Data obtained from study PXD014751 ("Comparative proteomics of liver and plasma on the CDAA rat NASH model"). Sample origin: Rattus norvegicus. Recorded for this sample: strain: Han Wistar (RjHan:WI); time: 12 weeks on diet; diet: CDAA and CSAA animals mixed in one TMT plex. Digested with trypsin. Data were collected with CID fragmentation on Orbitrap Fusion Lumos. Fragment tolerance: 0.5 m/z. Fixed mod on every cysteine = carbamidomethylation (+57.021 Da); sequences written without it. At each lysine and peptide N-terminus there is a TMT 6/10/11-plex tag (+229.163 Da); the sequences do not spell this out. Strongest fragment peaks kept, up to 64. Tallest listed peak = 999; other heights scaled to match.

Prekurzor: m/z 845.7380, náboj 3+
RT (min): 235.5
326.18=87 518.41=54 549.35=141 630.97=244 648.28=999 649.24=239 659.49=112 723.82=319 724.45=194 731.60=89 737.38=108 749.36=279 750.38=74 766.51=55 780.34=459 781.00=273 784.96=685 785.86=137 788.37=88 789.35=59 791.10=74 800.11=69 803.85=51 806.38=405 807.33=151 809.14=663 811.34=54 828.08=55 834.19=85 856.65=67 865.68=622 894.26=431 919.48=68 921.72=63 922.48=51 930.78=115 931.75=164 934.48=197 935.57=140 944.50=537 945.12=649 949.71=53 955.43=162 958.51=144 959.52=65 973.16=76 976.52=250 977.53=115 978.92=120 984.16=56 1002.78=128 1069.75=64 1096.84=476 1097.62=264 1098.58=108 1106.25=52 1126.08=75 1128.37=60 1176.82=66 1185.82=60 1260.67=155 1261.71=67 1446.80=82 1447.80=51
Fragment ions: 326.18 = y2; 549.35 = b7^2; 630.97 = b8^2; 648.28 = y5; 649.24 = y5 13C; 659.49 = b9^2; 723.82 = b10^2; 749.36 = y6; 750.38 = y6 13C; 780.34 = b11^2; 788.37 = y7-H2O or b5-H2O; 800.11 = b12-H2O^2; 806.38 = y7; 807.33 = y7 13C; 809.14 = b12^2; 865.68 = b13^2; 894.26 = b14^2; 919.48 = y8; 934.48 = b6; 935.57 = b6 13C; 944.50 = b15^2; 958.51 = y9-H2O; 976.52 = y9; 977.53 = y9 13C; 984.16 = b16-H2O^2; 1096.84 = b18-H2O^2; 1176.82 = b19-H2O^2; 1185.82 = b19^2; 1260.67 = b8; 1261.71 = b8 13C; 1446.80 = b10; 1447.80 = b10 13C
Candidate: NYLDAQYYGEIGIGTPPQCF
Match confidence: 0.99
Monoisotopic mass: 2534.1991 Da
Intensity explained: 65%
Organism: Rattus norvegicus
Observed mass: 2534.192 Da
Residues whose order the peaks leave open: N1-Q6, P16-Q18